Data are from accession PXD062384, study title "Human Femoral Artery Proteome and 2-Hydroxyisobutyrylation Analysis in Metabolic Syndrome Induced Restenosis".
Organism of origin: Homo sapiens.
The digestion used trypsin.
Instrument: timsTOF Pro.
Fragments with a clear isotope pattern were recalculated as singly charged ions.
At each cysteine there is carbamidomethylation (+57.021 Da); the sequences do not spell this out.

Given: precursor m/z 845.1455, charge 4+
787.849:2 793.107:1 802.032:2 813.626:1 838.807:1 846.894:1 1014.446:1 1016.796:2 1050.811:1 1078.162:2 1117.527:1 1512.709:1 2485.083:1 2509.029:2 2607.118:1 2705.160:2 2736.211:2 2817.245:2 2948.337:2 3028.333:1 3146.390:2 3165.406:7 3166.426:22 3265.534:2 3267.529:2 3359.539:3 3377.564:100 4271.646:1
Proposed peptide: unassigned